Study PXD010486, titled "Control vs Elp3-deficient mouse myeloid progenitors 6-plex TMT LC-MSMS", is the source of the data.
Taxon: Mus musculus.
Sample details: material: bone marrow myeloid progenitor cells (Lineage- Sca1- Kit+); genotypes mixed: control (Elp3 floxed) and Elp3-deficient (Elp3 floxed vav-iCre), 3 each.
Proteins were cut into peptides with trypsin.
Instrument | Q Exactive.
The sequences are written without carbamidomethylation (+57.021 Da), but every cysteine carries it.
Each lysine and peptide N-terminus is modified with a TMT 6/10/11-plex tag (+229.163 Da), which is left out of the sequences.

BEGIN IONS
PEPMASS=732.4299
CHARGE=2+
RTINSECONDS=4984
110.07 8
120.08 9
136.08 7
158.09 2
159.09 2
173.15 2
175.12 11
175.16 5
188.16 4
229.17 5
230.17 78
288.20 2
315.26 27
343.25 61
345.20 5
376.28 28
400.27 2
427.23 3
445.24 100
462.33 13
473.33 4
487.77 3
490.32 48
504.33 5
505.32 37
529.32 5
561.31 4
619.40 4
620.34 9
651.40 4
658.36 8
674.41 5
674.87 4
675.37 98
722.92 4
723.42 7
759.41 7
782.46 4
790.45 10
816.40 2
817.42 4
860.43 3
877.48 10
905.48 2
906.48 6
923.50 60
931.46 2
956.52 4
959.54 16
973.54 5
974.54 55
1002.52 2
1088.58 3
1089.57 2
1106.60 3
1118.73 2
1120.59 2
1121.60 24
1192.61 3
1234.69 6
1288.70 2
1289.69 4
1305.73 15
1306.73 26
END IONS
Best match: LFPSGLDQ[Deamidated]K
Match probability: 99%
PTMs: deamidation on Q8
Chemical formula: C62[13C]8H112N12[15N]2O19
Monoisotopic mass: 1462.8437 Da
Precursor mass error: +1.0 ppm
Share of listed intensity explained: 50%
Protein: Calreticulin (Calr, P14211)
Location: 112-120
Protein's organism: Mus musculus
Matched peaks:
y1: 376.28
y2: 505.32
y3: 620.34
y5: 790.45
y6: 877.48
y7: 974.54
y7^2: 487.77
y8: 1121.60
y8^2: 561.31
b1: 343.25
b2: 490.32
b4: 674.41
b7: 959.54
b8: 1088.58
y7-H2O: 956.52
a1: 315.26
a2: 462.33
precursor-H2O^2: 723.42
imm. F: 120.08
tag ion: 230.17